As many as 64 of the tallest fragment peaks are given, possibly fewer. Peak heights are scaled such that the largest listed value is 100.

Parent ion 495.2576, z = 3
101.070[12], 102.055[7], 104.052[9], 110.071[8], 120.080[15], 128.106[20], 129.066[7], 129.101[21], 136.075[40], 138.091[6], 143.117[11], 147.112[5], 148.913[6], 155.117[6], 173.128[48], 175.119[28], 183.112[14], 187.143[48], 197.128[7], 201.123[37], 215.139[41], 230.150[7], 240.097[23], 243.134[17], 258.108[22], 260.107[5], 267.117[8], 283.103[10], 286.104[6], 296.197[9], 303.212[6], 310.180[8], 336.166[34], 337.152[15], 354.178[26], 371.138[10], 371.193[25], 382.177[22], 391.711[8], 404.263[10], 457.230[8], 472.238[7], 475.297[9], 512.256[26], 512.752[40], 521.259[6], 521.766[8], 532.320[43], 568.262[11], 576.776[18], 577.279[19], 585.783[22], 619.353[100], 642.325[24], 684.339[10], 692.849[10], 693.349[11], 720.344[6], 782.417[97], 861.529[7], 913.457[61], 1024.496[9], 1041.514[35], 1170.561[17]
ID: VTLEQMYSGATKR
How sure: 99%
Share of listed intensity explained: 79%
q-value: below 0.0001
Source protein: DnaJ family chaperone, putative (TGME49_311240, A0A125YKU4)
Position in protein: 135-147
Protein's organism: Toxoplasma gondii
Precursor neutral mass: 1482.751 Da
Order not shown by the fragments: none
Peak annotations: 619.353: y6; 782.417: y7; 913.457: y8; 173.128: a2; 187.143: internal-TL-CO; 532.320: y5; 215.139: internal-TL; 512.752: y9-NH3(2+); 136.075: imm(Y); 201.123: b2; 1041.514: y9; 175.119: y1; 512.256: y9-H2O(2+); 371.193: internal-LEQ; 642.325: y11(2+); 240.097: internal-EQ-H2O; 585.783: y10(2+); 258.108: internal-EQ; 577.279: y10-H2O(2+) iso1; 576.776: y10-H2O(2+); 243.134: internal-LE; 1170.561: y10; 183.112: b2-H2O; 101.070: imm(Q); 693.349: y12(2+) iso1; 692.849: y12(2+); 684.339: b6-H2O; 404.263: y3; 104.052: imm(M); 1024.496: y9-NH3; 475.297: y4; 296.197: b3-H2O; 391.711: y7(2+); 457.230: y8(2+); 310.180: y6(2+); 472.238: internal-TLEQ; 129.066: internal-GA; 197.128: internal-TL-H2O; 230.150: internal-TK; 102.055: imm(E); 303.212: y2; 521.259: y9(2+); 260.107: internal-QM

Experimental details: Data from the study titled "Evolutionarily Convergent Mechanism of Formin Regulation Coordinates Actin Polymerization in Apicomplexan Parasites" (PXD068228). The sample comes from Toxoplasma gondii ME49. Sample details: strain: ME49; extract: in-gel tryptic digest. The proteins underwent trypsin digestion. Analysis was carried out on Orbitrap Eclipse.